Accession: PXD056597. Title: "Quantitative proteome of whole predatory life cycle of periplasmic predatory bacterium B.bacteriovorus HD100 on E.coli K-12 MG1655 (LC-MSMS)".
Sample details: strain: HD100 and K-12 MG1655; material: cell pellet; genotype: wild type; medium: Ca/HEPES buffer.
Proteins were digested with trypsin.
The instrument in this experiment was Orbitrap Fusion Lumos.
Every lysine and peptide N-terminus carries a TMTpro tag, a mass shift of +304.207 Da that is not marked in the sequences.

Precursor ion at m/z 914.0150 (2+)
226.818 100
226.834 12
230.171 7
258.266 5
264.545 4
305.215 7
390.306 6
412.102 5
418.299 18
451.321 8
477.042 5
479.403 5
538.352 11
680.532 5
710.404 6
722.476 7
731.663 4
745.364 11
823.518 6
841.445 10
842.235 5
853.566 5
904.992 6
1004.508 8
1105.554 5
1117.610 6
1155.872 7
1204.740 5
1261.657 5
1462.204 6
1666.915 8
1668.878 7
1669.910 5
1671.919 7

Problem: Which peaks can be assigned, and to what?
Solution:
* 451.321 = y1 +K
* 538.352 = y2 +S
* 722.476 = y4 +AI
* 823.518 = y5 +T
* 418.299 = b1 +I
* 710.404 = b3 +YE
* 841.445 = b4 +M
* 1004.508 = b5 +Y
* 1105.554 = b6 +T
* 390.306 = a1
* 305.215 = cleaved tag

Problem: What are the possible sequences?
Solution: IYEMYTAISK (prob. 0.99)

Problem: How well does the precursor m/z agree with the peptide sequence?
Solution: Calculation gives m/z 914.0145, hence an error of +0.5 ppm.